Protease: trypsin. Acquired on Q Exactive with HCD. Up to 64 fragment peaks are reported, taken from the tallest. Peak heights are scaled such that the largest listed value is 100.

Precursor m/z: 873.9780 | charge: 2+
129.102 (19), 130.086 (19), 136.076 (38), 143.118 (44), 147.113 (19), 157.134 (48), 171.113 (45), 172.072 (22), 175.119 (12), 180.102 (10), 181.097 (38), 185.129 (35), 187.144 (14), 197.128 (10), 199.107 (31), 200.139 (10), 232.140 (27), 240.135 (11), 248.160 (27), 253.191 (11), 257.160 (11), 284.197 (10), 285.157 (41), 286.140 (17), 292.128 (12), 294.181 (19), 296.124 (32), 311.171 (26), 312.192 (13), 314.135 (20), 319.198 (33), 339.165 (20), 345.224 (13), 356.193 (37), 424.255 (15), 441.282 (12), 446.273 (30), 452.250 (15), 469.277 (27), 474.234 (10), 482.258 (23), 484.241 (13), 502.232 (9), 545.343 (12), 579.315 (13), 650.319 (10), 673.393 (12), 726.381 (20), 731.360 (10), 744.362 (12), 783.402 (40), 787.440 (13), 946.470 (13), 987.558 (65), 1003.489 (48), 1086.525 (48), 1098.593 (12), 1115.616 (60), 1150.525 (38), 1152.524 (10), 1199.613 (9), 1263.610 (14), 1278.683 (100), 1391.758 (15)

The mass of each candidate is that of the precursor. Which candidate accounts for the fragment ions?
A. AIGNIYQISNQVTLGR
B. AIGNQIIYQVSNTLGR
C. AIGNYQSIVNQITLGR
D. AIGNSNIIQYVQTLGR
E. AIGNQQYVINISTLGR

A, namely AIGNIYQISNQVTLGR. Count of matched b and y ions: 14 for A, 7 for B, 7 for C, 8 for D and 7 for E.

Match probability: 99%
Assigned peaks: 175.119 -> y1, 232.140 -> y2, 345.224 -> y3, 446.273 -> y4, 545.343 -> y5, 673.393 -> y6, 787.440 -> y7, 987.558 -> y9, 1115.616 -> y10, 1278.683 -> y11, 1391.758 -> y12, 185.129 -> b2, 356.193 -> b4, 469.277 -> b5, 1098.593 -> y10-NH3, 339.165 -> b4-NH3, 452.250 -> b5-NH3, 157.134 -> a2, 441.282 -> a5, 285.157 -> int. IGN, 136.076 -> Imm-Y